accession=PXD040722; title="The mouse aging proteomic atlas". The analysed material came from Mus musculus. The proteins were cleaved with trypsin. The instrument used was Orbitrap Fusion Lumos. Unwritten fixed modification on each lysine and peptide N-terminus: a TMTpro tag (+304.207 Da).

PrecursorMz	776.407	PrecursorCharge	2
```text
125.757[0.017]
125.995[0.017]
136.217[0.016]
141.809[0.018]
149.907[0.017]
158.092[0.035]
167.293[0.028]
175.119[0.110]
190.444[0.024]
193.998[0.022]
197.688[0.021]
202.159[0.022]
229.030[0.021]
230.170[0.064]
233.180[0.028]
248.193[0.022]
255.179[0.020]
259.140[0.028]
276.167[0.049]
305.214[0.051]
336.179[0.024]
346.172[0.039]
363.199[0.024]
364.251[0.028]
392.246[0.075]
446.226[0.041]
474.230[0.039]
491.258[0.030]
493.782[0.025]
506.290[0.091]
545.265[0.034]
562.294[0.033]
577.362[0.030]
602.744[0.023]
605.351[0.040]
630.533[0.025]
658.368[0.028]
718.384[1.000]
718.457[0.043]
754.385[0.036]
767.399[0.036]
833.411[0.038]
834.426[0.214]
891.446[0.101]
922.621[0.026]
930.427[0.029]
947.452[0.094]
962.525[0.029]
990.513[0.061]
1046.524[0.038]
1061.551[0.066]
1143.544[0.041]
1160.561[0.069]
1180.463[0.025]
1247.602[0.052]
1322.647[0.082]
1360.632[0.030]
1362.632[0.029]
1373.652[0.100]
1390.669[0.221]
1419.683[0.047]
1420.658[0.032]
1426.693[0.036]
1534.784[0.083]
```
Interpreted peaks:
ion	m/z
y7+	718.384
b5+	834.426
y1+	175.119
b6+	891.446
y9+	947.452
b2+	506.290
b1+	392.246
y11+	1160.561
b8+	1061.551
b7+	990.513
whole tag	305.214
y2+	276.167
y11-NH3+	1143.544
b3+	605.351
y3-NH3+	346.172
y9++	474.230
y8+	833.411
y10+	1046.524
precursor-H2O++	767.399
y1-NH3+	158.092
y5-NH3+	545.265
y5+	562.294
y4+	491.258
a3+	577.362
a7+	962.525
y9-NH3+	930.427
y2-NH3+	259.140
a1+	364.251
y3+	363.199
Interpretation: SNVNDGVAQSTR
Est. probability: 99%
Modified residues: only the fixed ones; Cleavages seen: 11 of 11; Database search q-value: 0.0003; Source protein: Triosephosphate isomerase (Tpi1, P17751); Organism: Mus musculus; Neutral mass: 1550.799 Da; Residues the ladder does not order: none